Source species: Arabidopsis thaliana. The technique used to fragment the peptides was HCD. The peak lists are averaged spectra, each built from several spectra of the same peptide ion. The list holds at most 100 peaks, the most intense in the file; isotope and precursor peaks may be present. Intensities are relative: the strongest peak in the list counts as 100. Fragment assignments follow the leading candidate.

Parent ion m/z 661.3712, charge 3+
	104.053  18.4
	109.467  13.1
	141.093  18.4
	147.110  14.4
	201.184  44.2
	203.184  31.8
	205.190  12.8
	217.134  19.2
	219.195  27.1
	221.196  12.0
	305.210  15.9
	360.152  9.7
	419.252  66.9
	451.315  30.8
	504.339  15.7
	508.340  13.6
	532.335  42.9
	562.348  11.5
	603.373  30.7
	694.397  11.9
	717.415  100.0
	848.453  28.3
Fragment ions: 451.315 [y1 +K[iTRAQ8plex]]; 694.397 [y3 +DQ]; 419.252 [b1 +[iTRAQ8plex]-N]; 532.335 [b2 +I]; 603.373 [b3 +A]; 717.415 [b4 +N]; 848.453 [b5 +M]; 562.348 [y2-NH3]; 504.339 [a2]; 360.152 [int PFD]; 104.053 [imm(M)]; 305.210 [intact tag]
Likeliest peptide: [iTRAQ8plex]-NIANMVPPFDQK[iTRAQ8plex]
How sure: 0.99
Chemical formula: C75[13C]14H144N22[15N]2O24S | Calculated monoisotopic mass: 1981.0916 Da | Protein match: Beta carbonic anhydrase 4 (BCA4, Q94CE4) | Residues: 132-143 | Taxon: Arabidopsis thaliana